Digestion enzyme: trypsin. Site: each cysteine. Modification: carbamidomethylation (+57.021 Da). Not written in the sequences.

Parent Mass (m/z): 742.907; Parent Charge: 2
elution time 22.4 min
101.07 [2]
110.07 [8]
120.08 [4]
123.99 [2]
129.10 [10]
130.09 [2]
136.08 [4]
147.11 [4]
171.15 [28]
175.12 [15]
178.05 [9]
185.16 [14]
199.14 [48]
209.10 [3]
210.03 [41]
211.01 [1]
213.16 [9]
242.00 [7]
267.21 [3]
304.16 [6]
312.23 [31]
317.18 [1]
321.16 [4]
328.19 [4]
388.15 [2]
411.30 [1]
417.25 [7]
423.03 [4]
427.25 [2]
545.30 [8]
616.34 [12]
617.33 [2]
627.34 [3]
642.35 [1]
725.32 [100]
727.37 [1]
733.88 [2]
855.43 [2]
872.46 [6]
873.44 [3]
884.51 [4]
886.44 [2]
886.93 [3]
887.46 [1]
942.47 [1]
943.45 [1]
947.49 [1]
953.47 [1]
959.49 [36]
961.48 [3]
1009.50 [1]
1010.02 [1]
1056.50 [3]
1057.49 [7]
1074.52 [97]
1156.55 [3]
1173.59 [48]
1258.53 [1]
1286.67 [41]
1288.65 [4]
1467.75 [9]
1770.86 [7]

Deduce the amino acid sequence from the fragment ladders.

Precursor m/z 742.907 at 2+ works out to 1483.799 Da neutral mass.

y-ion ladder, read starting at the C-terminus, from H2O plus a proton (19.018):
y1 175.12: +156.10 = R
y2 304.16: +129.04 = E
y3 417.25: +113.09 = L/I
y4 545.30: +128.05 = Q
y5 616.34: +71.04 = A
y7 872.46: +256.12 = perhaps Q + Q
y8 959.49: +87.03 = S
y9 1074.52: +115.03 = D
y10 1173.59: +99.07 = V
y11 1286.67: +113.08 = L/I
MH+ minus the last y ion: 198.14 = perhaps V + V

Here is the b series, read from the N-terminus and starting from a proton (1.007):
b2 199.14: +198.13 = perhaps V + V
b3 312.23: +113.09 = L/I
b4 411.30: +99.07 = V

Combined: [gap 198.13]LVDS[gap 256.12]AQLER. These steps give only the mass of each gap. L is written for L/I.

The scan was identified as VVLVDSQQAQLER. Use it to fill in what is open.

VV weighs 198.137, for the gap of 198.13.
QQ weighs 256.117, for the gap of 256.12.
Peptide mass: 1483.799 Da (calculated).

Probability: 99%
Fragment annotation:
101.07  Q immonium
171.15  a2
175.12  y1
185.16  int(VL-CO)
199.14  b2
213.16  int(VL)
304.16  y2
312.23  b3
328.19  int(LVD)
411.30  b4
417.25  y3
545.30  y4
616.34  y5
855.43  y7-NH3
872.46  y7
942.47  y8-NH3
959.49  y8
1056.50  y9-H2O
1057.49  y9-NH3
1074.52  y9
1173.59  y10
1286.67  y11